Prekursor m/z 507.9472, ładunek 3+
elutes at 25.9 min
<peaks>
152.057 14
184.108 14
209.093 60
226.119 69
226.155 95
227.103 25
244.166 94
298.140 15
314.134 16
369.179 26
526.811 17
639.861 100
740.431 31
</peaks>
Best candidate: DKPESPKPAEAKPK
Probability: 90%
PTMs: none
Elemental formula: C67H112N18O22
Calculated mass: 1520.8199 Da
Precursor error: -0.1 ppm
Bond coverage: 4 of 13
Measured neutral mass: 1520.820 Da
Peak assignments:
<peaks>
152.057 14 none
184.108 14 none
209.093 60 none
226.119 69 b(2)-H2O
226.155 95 y(2)-H2O
227.103 25 b(2)-NH3
244.166 94 y(2)
298.140 15 internal-PAE
314.134 16 internal-PES
369.179 26 internal-PAEA
526.811 17 y(10)^2
639.861 100 y(12)^2
740.431 31 y(7)
</peaks>

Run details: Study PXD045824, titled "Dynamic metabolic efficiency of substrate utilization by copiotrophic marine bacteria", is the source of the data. The study covers Alteromonas macleodii and Ruegeria pomeroyi DSS-3. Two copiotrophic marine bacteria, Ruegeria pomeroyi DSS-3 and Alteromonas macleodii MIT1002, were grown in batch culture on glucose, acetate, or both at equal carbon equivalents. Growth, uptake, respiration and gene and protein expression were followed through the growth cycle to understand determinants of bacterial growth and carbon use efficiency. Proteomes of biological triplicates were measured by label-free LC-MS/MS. Sample details: strain: DSS-3; material: cells; medium: acetate. Digested with trypsin. Data acquired on Orbitrap Fusion.